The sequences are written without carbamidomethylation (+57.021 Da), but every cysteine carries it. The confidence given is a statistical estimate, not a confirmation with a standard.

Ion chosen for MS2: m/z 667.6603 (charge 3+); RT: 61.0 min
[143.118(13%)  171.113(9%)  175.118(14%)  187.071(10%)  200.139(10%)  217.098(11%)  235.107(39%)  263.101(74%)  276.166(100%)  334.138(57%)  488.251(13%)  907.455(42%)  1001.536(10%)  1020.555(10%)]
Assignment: FDAVFNSAEIGYAKPDTR
ID confidence: strong
Elemental formula: C90H133N23O29; Monoisotopic mass: 1999.9640 Da; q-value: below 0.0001; Measured neutral mass: 1999.959 Da; Residues the ladder does not order: F1-D2, V4-E9, G11-K14, P15-D16
Matched peaks: internal AV-CO = 143.118; internal AV = 171.113; y(1) = 175.118; internal DA = 187.071; internal AK = 200.139; a(2) = 235.107; b(2) = 263.101; y(2) = 276.166; b(3) = 334.138; y(4) = 488.251; y(8) = 907.455; y(9) = 1020.555

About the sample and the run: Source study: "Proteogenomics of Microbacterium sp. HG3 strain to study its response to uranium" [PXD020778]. Organism of origin: Microbacterium sp. Sample details: strain: HG3. Proteolytic enzyme: trypsin. Recorded on Q Exactive HF.